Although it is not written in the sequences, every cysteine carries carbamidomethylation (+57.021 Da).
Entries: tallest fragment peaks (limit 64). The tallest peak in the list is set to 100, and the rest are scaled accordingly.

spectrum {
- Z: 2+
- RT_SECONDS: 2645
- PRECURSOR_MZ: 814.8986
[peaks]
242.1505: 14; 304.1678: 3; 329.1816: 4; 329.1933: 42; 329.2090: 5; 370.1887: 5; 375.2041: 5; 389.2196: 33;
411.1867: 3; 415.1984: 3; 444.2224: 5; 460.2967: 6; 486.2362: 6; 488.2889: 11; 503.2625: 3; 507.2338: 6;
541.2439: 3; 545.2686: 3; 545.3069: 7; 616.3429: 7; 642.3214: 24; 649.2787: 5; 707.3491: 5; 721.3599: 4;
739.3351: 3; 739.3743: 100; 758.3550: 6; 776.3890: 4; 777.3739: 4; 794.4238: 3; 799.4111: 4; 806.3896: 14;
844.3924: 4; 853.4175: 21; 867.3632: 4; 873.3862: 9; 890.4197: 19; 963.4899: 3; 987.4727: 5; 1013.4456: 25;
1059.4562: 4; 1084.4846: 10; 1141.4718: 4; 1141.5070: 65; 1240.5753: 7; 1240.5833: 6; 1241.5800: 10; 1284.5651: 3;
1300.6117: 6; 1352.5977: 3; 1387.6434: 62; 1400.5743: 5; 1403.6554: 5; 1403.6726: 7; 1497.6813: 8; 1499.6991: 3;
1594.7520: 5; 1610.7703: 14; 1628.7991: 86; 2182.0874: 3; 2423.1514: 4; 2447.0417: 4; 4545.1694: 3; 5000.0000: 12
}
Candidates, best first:
  LQFVGACNPPTDPGR (prob. 50%)
  IQFVGACNPPTDPGR (prob. 50%)
Annotated peaks (best match):
ion	m/z
y3	329.1933
y4	444.2224
y5	545.2686
y6	642.3214
y7	739.3743
y7++	370.1887
y8	853.4175
y9	1013.4456
y10	1084.4846
y11	1141.5070
y12	1240.5753
y13	1387.6434
y14++	758.3550
b2	242.1505
b3	389.2196
b4	488.2889
b5	545.3069
b6	616.3429
b8	890.4197
b9	987.4727
b12	1300.6117
y7-H2O	721.3599
y14-H2O	1497.6813
b8-NH3	873.3862
prec-NH3++	806.3896
FVG internal	304.1678
QFV internal	375.2041
PPTD internal	411.1867
y12 13C	1241.5800

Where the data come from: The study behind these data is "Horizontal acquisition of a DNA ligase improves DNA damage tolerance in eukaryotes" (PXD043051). Sample origin: Adineta vaga. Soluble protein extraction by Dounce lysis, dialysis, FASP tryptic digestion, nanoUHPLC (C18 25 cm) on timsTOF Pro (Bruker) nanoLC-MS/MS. Recorded for this sample: material: whole animal soluble protein extract. Proteins were digested with trypsin. Instrument of acquisition: timsTOF Pro.